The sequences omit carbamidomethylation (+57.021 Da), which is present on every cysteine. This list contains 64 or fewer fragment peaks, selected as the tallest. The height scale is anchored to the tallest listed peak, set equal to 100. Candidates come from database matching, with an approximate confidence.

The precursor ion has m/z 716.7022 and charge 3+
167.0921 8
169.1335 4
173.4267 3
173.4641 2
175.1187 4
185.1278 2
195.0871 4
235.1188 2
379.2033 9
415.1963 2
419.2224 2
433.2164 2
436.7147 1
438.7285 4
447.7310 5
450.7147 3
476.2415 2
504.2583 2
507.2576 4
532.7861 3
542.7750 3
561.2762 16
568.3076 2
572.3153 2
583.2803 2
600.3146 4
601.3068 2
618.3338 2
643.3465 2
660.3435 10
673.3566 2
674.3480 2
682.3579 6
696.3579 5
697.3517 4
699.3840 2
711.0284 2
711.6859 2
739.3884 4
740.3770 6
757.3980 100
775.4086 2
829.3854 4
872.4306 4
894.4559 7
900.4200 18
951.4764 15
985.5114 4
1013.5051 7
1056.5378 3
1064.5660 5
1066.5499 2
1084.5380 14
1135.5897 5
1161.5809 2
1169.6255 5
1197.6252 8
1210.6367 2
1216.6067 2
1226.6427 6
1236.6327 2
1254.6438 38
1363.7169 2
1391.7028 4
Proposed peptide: ERTNVN[Deamidated]GGAIALGHPVGASGNR 0.80; else ERTN[Deamidated]VNGGAIALGHPVGASGNR 0.10
These differ only in where the modification sits.
Protein match: Acetyl-CoA C-acetyltransferase (atoB, D5RE94); Position in protein: 344-365
Identified fragments, taking the likeliest candidate:
| m/z | ion |
|---|---|
| 757.3980 | y8 |
| 1254.6438 | b13 |
| 900.4200 | b9 |
| 561.2762 | y6 |
| 951.4764 | y10 |
| 1084.5380 | b11 |
| 660.3435 | y7 |
| 379.2033 | y8^2 |
| 167.0921 | int GH-28 |
| 1197.6252 | b12 |
| 1013.5051 | b10 |
| 894.4559 | y9 |
| 740.3770 | y8-17 |
| 1135.5897 | y12 |
| 447.7310 | y9^2 |
| 696.3579 | b14^2 |
| 1064.5660 | y11 |
| 1169.6255 | a12 |
| 1391.7028 | b14 |
| 175.1187 | y1 |
| 195.0871 | int GH |
| 739.3884 | y8-18 |
| 829.3854 | b8 |
| 438.7285 | y9-18^2 |
| 600.3146 | b5 |
| 985.5114 | a10 |
| 507.2576 | b10^2 |
| 872.4306 | a9 |
| 450.7147 | b9^2 |
| 542.7750 | b11^2 |
| 532.7861 | y11^2 |
| 568.3076 | y12^2 |
| 433.2164 | y4 |
| 711.0284 | precursor-17^3 |
| 415.1963 | b8^2 |
| 504.2583 | y5 |
| 1236.6327 | b13-18 |
| 1363.7169 | a14 |
| 572.3153 | a5 |
| 476.2415 | y10^2 |
| 185.1278 | int AI |
| 235.1188 | int HP |
| 583.2803 | b5-17 |

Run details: This one is from Fusobacterium nucleatum subsp. nucleatum ATCC 23726. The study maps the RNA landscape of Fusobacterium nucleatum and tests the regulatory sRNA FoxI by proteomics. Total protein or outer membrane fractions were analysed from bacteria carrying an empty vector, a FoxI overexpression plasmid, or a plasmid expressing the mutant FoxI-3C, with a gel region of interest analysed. Conditions of this sample: strain: ATCC 23726. Enzyme used for proteolysis: trypsin. Fragmentation by HCD; spectra measured on Orbitrap Fusion.